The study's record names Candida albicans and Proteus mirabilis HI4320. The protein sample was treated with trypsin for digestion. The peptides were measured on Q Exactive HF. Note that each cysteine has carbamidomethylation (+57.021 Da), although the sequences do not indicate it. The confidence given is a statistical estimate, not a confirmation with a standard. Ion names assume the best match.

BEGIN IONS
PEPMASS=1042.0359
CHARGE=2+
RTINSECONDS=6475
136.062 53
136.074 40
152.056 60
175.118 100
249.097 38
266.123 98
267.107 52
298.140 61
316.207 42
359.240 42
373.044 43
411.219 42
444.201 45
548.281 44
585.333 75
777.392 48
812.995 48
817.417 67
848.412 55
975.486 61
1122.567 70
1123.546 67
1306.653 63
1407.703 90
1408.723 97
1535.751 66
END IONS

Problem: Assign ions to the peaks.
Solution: 175.118: y1 +R; 359.240: y3 +AI; 585.333: y5 +PE; 817.417: y7 +TM; 975.486: y9 +SA; 1122.567: y10 +F; 1407.703: y13 +TAL; 411.219: b4; 548.281: b5 +H; 777.392: b7 +QT; 848.412: b8 +A; 249.097: int EH-H2O; 266.123: int HQ; 267.107: int EH; 298.140: int PAE

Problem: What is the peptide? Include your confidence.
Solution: IPAEHQTALFSATMPEAIR
Assignment confidence: 99%